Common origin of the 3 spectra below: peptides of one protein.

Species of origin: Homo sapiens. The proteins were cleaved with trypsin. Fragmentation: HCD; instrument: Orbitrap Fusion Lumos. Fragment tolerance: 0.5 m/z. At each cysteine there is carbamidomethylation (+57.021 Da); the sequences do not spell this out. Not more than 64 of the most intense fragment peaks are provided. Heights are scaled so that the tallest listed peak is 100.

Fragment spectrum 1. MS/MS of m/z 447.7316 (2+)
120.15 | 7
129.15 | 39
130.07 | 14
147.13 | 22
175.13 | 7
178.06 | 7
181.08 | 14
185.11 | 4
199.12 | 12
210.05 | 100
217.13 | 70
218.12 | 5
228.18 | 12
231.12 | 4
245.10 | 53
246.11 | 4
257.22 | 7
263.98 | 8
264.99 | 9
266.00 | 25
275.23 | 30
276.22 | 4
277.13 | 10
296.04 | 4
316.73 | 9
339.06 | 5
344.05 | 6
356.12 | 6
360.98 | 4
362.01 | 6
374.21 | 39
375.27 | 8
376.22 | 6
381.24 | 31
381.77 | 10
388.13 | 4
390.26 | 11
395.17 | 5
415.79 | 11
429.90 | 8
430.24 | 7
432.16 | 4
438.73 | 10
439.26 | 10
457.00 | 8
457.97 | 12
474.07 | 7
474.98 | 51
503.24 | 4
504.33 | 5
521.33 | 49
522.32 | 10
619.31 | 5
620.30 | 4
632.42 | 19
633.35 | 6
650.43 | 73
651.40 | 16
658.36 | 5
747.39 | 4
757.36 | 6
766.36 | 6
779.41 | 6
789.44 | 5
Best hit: DEEFVKK (confident)
Assigned peaks: 147.13 = y1 | 275.23 = y2 | 521.33 = y4 | 650.43 = y5 | 779.41 = y6 | 390.26 = y6 2+ | 245.10 = b2 | 620.30 = b5 | 129.15 = y1-H2O | 257.22 = y2-H2O | 504.33 = y4-NH3 | 632.42 = y5-H2O | 316.73 = y5-H2O 2+ | 356.12 = b3-H2O | 503.24 = b4-H2O | 217.13 = a2 | 374.21 = y3 or b3 | 438.73 = parent-H2O 2+ | 120.15 = Imm-F | 522.32 = y4 iso1 | 651.40 = y5 iso1

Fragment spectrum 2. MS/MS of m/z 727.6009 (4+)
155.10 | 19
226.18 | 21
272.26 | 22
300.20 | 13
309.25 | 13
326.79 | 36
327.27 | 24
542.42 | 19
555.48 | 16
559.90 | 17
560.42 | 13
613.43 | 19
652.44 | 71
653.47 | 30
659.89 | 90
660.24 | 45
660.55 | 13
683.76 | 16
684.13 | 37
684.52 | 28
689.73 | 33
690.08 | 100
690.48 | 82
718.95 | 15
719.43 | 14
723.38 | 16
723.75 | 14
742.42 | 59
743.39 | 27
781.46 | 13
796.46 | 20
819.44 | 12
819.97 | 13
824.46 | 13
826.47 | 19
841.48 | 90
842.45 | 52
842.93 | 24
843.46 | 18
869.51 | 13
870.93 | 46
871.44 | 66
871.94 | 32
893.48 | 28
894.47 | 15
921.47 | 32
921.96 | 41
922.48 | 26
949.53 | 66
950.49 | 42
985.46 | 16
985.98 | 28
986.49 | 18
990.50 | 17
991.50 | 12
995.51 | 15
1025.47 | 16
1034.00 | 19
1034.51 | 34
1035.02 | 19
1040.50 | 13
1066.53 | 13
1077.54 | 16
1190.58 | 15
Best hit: [Acetyl]-ADANKAEVPGATGGDSPHLQPAEPPGEPR (confident)
Assigned peaks: 272.26 = y2 | 555.48 = y5 | 652.44 = y6 | 326.79 = y6 2+ | 781.46 = y7 | 949.53 = y9 | 1077.54 = y10 | 1190.58 = y11 | 870.93 = y17 2+ | 921.47 = y18 2+ | 985.46 = y20 2+ | 1034.00 = y21 2+ | 300.20 = b3 | 542.42 = b5 | 613.43 = b6 | 841.48 = b8 | 995.51 = b10 | 1066.53 = b11 | 824.46 = b8-NH3 | 689.73 = y21 3+ or b15-H2O 2+ | 742.42 = b7 or b16 2+ | 723.38 = parent-H2O 4+ | 653.47 = y6 iso1 | 950.49 = y9 iso1

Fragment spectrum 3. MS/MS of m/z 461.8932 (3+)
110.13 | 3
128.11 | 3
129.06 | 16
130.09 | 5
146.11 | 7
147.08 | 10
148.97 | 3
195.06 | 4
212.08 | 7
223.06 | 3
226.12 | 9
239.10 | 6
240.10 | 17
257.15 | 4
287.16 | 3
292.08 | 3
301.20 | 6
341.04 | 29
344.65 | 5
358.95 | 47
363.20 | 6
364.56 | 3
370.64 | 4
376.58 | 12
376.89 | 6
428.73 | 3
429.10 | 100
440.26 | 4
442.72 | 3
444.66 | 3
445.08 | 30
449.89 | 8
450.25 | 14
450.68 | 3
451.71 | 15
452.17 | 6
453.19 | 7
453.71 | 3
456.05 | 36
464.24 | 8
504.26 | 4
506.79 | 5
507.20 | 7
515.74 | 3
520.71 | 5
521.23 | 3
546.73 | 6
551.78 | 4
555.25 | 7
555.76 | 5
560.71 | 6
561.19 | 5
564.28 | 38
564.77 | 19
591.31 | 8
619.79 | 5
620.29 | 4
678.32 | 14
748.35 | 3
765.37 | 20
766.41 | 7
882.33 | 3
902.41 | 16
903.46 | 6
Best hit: QQPQHSSSSNGVK (confident)
Assigned peaks: 147.08 = y1 | 504.26 = y5 | 591.31 = y6 | 678.32 = y7 | 765.37 = y8 | 902.41 = y9 | 451.71 = y9 2+ | 515.74 = y10 2+ | 564.28 = y11 2+ | 376.58 = y11 3+ | 257.15 = b2 | 748.35 = y8-NH3 | 239.10 = b2-H2O | 240.10 = b2-NH3 | 464.24 = b4-H2O | 129.06 = y1-H2O or b2 2+ | 456.05 = parent-H2O 3+ | 110.13 = Imm-H | 766.41 = y8 iso1 | 903.46 = y9 iso1

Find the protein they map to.
Myelin expression factor 2 (MYEF2, Q9P2K5).

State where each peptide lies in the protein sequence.
ADANKAEVPGATGGDSPHLQPAEPPGEPR (2-30), QQPQHSSSSNGVK (41-53), DEEFVKK (150-156).

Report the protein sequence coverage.
Sequence coverage is 8% (49 of 600 residues).